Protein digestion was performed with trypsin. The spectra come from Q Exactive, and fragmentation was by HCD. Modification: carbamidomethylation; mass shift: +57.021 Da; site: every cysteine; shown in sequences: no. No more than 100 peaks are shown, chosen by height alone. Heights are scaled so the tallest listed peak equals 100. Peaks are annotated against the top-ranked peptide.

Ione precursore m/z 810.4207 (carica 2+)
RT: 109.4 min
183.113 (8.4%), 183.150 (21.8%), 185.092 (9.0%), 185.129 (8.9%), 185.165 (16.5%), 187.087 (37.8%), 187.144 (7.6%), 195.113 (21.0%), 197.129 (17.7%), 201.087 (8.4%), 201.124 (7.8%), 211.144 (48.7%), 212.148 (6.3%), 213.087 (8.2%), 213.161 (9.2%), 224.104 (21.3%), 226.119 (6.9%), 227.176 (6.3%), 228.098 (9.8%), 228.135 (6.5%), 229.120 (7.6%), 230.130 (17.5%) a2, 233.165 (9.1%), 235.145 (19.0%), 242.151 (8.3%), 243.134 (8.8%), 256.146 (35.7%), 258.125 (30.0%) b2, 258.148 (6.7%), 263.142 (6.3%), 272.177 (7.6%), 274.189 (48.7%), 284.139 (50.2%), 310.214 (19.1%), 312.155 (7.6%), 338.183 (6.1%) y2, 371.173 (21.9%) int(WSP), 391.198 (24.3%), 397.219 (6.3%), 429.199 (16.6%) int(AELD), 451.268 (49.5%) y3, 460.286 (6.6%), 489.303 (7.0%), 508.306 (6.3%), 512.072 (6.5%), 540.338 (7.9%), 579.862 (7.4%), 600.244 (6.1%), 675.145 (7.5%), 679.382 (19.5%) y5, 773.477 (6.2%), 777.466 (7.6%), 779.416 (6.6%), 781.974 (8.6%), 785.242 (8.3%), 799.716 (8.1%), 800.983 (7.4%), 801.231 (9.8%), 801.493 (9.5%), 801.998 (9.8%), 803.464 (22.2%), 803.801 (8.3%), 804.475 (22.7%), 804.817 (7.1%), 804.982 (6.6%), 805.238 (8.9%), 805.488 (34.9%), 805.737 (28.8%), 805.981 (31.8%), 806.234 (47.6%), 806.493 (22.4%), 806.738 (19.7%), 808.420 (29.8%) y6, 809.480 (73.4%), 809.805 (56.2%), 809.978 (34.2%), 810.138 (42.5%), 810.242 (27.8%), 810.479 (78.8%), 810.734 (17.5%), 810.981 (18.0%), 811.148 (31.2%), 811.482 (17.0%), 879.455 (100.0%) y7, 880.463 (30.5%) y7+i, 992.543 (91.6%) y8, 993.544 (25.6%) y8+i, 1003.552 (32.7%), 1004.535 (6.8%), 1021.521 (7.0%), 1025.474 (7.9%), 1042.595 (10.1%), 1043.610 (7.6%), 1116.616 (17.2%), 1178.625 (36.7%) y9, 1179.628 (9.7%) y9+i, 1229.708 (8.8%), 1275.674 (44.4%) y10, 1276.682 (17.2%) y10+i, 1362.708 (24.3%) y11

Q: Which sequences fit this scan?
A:
1. AWSPWIAELDIYR, probability 0.90

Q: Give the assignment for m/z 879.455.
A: The peak at m/z 879.455 is assigned to y7, which represents the last 7 residues (AELDIYR), charge 1+.

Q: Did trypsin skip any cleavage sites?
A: No.

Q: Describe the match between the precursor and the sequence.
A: The expected m/z is 810.4145, making the error +7.7 ppm.

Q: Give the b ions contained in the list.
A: b2.